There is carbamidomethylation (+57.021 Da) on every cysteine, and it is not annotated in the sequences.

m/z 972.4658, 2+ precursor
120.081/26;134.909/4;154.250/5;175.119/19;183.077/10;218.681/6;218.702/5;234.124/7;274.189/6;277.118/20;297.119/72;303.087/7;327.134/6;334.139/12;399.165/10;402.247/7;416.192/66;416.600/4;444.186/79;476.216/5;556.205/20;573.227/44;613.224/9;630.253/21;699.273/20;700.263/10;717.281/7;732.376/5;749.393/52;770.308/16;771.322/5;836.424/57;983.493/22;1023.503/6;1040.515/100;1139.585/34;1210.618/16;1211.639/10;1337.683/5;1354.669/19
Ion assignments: imm. F at 120.081, y(1) at 175.119, b(2)-NH3 at 183.077, y(2) at 274.189, internal FE at 277.118, b(3)-NH3 at 297.119, internal FEG at 334.139, y(3) at 402.247, b(4)-NH3 at 444.186, internal PSYQ at 476.216, b(5)-NH3 at 573.227, b(6)-NH3 at 630.253, b(7)-NH3 at 717.281, y(6) at 749.393, y(7) at 836.424, y(8) at 983.493, y(9) at 1040.515, y(10) at 1139.585, y(11) at 1210.618, y(13) at 1354.669
Suggested sequence: QANFEGSAVGFSPSYQVR [confident]
Mods: none; Molecular formula: C86H126N24O28; Calculated monoisotopic mass: 1942.9173 Da; Precursor mass error: -0.2 ppm; Intensity explained: 73%; Cleavages seen: 10 of 17; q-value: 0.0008; Source protein: 3-methylcrotonyl-CoA carboxylase subunit alpha (MccA) (KXV57_004123, A0A9P8NIW8); Measured neutral mass: 1942.917 Da; Stretches of unproven order: Q1-E5, G6-S7, P13-Y15

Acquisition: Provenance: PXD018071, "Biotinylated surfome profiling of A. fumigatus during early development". The material is from Aspergillus fumigatus CEA10. Sample conditions: strain: CEA10; extract: SDS buffer extract. enzyme=trypsin. MS used: Q Exactive HF.